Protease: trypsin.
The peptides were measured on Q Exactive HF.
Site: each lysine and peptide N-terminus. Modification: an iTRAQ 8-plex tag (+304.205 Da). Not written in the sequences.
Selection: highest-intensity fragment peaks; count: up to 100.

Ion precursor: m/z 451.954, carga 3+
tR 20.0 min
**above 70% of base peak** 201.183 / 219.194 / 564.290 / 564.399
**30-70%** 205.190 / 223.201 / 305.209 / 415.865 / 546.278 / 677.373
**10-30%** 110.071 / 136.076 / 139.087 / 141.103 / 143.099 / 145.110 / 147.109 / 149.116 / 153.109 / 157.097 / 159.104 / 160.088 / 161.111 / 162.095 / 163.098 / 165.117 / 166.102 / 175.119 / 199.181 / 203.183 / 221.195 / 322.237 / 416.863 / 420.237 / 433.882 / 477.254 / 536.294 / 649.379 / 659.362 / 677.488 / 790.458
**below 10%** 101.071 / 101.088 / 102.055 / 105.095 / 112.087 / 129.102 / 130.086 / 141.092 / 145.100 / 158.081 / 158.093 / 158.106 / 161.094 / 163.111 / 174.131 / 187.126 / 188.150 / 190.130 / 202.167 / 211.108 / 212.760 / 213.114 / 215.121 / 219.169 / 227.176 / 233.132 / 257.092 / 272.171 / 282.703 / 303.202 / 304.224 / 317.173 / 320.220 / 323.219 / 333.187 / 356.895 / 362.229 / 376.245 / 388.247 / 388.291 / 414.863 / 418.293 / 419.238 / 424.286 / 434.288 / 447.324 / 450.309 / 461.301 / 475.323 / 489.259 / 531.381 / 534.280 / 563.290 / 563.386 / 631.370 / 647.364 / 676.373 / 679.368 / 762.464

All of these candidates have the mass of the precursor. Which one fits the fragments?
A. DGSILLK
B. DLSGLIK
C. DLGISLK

Result: A, DGSILLK. Matched ions (b and y): 8 for A, 6 for B and 4 for C.

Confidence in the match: strong
What each peak is: 564.399 = y2 +LK; 282.703 = y2 2+; 677.488 = y3 +L; 420.237 = b1 +D; 477.254 = b2 +G; 564.290 = b3 +S; 677.373 = b4 +I; 790.458 = b5 +L; 434.288 = y1-NH3; 546.278 = b3-H2O; 659.362 = b4-H2O; 536.294 = a3; 649.379 = a4; 762.464 = a5; 305.209 = cleaved tag